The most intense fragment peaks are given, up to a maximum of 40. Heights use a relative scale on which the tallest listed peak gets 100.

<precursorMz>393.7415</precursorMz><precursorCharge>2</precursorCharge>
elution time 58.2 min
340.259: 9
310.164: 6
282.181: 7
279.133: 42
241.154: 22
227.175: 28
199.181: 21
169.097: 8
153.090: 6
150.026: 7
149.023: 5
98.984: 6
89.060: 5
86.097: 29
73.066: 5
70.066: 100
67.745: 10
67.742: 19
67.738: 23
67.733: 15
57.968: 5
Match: IIIPAPY, 0.75; alternatively something unlisted, 0.25
Observed mass: 785.468 Da
Interpreted peaks:
340.259: 9 "b3"
310.164: 6 "?"
282.181: 7 "internal IPA"
279.133: 42 "y2"
241.154: 22 "?"
227.175: 28 "b2"
199.181: 21 "a2"
169.097: 8 "internal PA"
153.090: 6 "?"
150.026: 7 "?"
149.023: 5 "?"
98.984: 6 "?"
89.060: 5 "?"
86.097: 29 "immonium L/I"
73.066: 5 "?"
70.066: 100 "immonium P"
67.745: 10 "?"
67.742: 19 "?"
67.738: 23 "?"
67.733: 15 "?"
57.968: 5 "?"

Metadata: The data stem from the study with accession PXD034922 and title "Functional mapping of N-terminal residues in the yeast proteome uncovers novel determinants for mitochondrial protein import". Species: Saccharomyces cerevisiae. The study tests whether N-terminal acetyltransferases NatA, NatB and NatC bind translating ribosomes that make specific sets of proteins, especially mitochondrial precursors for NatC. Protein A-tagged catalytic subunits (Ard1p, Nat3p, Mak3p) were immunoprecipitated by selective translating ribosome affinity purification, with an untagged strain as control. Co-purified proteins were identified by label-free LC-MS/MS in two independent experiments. Recorded for this sample: strain: BY4741; material: cells; genotype: MAK3-protein A tagged; treatment: bait Mak3p (NatC); extract: IgG affinity purification of translating ribosomes (sel-TRAP). Digestion of the proteins employed trypsin. Fragmentation was carried out by HCD, with Q Exactive as the instrument.